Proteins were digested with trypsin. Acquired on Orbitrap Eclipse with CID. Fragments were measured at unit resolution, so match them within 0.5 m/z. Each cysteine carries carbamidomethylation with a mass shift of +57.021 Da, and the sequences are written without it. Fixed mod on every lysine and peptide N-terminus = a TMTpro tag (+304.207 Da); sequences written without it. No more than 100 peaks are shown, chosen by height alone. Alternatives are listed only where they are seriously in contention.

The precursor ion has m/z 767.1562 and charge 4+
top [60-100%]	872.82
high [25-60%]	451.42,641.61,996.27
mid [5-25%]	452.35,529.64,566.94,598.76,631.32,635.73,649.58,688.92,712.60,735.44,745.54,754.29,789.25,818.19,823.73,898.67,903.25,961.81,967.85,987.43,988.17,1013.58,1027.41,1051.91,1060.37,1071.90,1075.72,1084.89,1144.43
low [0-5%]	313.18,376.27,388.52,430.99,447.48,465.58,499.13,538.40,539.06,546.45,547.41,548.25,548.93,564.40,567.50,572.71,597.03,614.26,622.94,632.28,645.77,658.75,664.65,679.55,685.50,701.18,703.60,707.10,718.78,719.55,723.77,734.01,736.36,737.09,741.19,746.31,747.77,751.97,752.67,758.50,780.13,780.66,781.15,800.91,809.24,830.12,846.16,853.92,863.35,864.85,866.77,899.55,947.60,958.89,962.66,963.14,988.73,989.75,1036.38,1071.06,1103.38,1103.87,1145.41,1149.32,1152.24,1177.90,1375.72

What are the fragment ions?
872.82 b19+++ | 641.61 b13+++ | 996.27 y12++ | 451.42 y1 | 961.81 b13++ | 789.25 y8++ | 598.76 y2 | 745.54 b12++ or b5-H2O | 1027.41 b14++ | 1060.37 y13++ | 712.60 y3 | 566.94 b9++ | 1013.58 y6 | 898.67 y5 | 1075.72 b8 | 649.58 b4 | 452.35 y1 13C | 376.27 b1 | 947.60 b7 | 447.48 b2 | 899.55 y5 13C

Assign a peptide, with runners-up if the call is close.
AATTNPSQGEDLKMDEGNFK - almost certain, 99%

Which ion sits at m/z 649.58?
The peak at m/z 649.58 belongs to b4, i.e. the first 4 residues (AATT), charge 1+.

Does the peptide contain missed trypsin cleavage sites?
Cleavage was missed after K13, for a total of 1.

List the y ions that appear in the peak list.
y1, y2, y3, y5, y6, y8, y12 and y13.